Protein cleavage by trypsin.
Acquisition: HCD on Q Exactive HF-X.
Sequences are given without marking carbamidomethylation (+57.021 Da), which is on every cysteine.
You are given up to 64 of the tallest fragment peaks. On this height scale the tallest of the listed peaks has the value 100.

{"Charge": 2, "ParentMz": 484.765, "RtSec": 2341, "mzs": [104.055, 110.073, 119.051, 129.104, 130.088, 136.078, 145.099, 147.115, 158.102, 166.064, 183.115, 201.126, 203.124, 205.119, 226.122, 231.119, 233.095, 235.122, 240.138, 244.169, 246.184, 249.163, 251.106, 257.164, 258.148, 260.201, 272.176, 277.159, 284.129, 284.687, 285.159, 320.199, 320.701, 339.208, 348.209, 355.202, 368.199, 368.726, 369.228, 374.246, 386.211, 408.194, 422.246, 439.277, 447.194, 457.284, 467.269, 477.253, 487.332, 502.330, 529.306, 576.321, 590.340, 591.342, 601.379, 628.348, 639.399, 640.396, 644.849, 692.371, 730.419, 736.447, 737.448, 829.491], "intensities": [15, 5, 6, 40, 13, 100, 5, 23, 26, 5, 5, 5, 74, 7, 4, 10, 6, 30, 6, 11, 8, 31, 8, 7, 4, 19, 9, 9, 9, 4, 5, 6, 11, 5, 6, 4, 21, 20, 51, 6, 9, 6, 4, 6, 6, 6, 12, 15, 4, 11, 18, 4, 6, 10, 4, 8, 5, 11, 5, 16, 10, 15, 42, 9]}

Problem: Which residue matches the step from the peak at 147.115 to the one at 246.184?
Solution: For a gap of 99.069, the match is valine (V), with residue mass 99.068.

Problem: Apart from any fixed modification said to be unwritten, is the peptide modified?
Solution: No.

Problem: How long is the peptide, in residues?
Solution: A total of 8 residues.

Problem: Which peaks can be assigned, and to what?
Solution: 147.115 = y1+, 246.184 = y2+, 529.306 = y5+, 692.371 = y6+, 277.159 = b2+, 129.104 = y1-H2O+, 130.088 = y1-NH3+, 249.163 = a2+, 284.129 = int PAD, 447.194 = int YPAD, 136.078 = imm. Y

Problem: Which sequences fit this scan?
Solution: YLYPADVK [95%]

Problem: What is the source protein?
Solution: DNA polymerase III subunit alpha (CNY62_08770, A0A1D2LZ02, Brochothrix thermosphacta), residues 181 to 188; number of other genes with the same peptide: 1.

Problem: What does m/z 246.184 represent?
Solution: The peak at m/z 246.184 is the ion y2+, which here means the last 2 residues (VK), charge 1+.